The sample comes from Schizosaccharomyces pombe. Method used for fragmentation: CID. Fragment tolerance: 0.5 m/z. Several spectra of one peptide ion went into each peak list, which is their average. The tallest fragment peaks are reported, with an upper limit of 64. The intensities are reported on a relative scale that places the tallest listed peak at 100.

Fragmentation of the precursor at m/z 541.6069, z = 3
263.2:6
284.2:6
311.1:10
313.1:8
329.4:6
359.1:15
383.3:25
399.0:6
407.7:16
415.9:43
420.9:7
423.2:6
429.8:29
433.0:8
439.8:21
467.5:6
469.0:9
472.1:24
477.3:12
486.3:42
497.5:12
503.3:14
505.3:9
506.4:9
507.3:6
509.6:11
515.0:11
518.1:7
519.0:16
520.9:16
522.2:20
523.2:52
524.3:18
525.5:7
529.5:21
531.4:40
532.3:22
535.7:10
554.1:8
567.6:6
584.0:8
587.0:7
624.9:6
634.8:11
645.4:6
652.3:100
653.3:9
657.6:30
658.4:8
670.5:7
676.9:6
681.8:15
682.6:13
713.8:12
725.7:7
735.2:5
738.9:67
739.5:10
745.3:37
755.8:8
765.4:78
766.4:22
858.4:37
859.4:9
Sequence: DEHSLYILDNYLK
Probability correct: 99%
Runners-up: none close
Modifications: none
Formula: C74H111N17O24
Matched intensity: 45%
Bonds covered: 6 of 12
Protein's organism: Schizosaccharomyces pombe
Order not fixed by the main ion series: D1-S4, L5-Y6, D9-N10, Y11-L12
Peaks accounted for: {"y6++": 383.3, "y3": 423.2, "b7++": 429.8, "y7++": 439.8, "b4": 469.0, "b8-H2O++": 477.3, "b8++": 486.3, "parent-H2O+++": 535.7, "y5": 652.3, "y5 isotope": 653.3, "b12++": 738.9, "b6": 745.3, "y6": 765.4, "y6 isotope": 766.4, "b7": 858.4, "b7 isotope": 859.4}